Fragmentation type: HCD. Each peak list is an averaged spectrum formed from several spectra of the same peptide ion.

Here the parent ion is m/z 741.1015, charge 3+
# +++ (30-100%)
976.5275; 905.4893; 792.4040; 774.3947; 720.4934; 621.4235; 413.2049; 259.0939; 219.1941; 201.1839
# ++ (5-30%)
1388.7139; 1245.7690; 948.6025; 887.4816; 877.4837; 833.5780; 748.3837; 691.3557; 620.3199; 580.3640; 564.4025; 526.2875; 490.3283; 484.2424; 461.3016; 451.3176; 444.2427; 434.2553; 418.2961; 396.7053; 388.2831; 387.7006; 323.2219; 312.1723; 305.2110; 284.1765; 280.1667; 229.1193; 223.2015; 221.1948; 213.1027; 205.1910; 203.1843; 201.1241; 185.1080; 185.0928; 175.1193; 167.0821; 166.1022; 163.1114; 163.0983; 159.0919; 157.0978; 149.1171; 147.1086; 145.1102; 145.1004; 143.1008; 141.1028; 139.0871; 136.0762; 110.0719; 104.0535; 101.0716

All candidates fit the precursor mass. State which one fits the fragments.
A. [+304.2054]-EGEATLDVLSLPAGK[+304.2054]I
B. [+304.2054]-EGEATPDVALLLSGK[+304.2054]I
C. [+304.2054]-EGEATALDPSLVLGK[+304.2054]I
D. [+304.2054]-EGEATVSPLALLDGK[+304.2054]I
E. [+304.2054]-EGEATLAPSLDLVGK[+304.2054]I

The answer is E. Totals of matched b and y ions: 7 for A, 6 for B, 10 for C, 6 for D and 13 for E.

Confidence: 0.99
Assignments: intact tag (305.21); internal PSLD (413.20); b1 (434.26); internal PSLDL (526.29); y2 (564.40); b3 (620.32); y3 (621.42); b4 (691.36); y4 (720.49); b5-H2O (774.39); b5 (792.40); y5 (833.58); a6 (877.48); b6-H2O (887.48); b6 (905.49); y6 (948.60); b7 (976.53); y9 (1245.77); b11 (1388.71)